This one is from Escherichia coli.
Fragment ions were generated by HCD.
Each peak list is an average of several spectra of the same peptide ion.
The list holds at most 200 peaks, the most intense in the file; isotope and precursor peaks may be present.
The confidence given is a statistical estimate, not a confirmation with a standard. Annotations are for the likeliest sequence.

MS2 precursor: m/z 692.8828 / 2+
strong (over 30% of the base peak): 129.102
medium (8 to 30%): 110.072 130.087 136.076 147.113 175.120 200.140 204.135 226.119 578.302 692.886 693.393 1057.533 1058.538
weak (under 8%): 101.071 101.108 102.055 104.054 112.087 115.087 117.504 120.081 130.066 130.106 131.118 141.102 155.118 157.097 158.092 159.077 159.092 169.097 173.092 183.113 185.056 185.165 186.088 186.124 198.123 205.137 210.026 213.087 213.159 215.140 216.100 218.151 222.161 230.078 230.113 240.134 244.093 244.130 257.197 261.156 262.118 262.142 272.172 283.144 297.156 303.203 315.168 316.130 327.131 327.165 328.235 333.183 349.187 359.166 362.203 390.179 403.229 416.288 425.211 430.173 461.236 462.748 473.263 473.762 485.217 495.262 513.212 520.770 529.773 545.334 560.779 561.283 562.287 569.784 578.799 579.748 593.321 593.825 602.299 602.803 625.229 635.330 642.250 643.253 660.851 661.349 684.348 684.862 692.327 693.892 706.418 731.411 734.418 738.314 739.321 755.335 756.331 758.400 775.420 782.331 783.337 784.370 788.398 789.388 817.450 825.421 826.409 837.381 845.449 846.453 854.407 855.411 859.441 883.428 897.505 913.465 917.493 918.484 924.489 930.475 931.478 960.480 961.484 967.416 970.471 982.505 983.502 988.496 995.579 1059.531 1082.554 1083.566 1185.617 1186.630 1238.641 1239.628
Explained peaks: 147.11 y1, 204.14 y2, 303.20 y3, 416.29 y4, 545.33 y5, 731.41 y6, 845.45 y7, 960.48 y8, 1057.53 y9, 1185.62 y10, 593.32 y10^2+, 200.14 b2, 328.24 b3, 129.10 y1-H2O, 130.09 y1-NH3, 186.12 y2-H2O, 183.11 b2-NH3, 692.89 parent^2+, 327.13 int(PDN), 430.17 int(NWE), 513.21 int(PDNW), 642.25 int(PDNWE), 755.34 int(PDNWEI), 101.11 imm. K, 102.06 imm. E, 159.09 imm. W, 130.11 y1-H2O iso1, 205.14 y2 iso1, 593.83 y10^2+ iso1, 643.25 int(PDNWE) iso1, 693.39 parent^2+ iso1, 693.89 parent^2+ iso2, 756.33 int(PDNWEI) iso1, 846.45 y7 iso1, 961.48 y8 iso1, 1058.54 y9 iso1, 1059.53 y9 iso2, 1186.63 y10 iso1
Top candidate: AKKPDNWEIVGK
ID confidence: confident
Not ruled out: -
Modified residues: none
Molecular formula: C63H101N17O18
Monoisotopic mass: 1383.7510 Da
Bond coverage: 10 of 11
Source protein: Glutamate/aspartate import solute-binding protein (gltI, P37902)
Position in protein: 216-227
Organism: Escherichia coli
Order taken from the database: A1-K2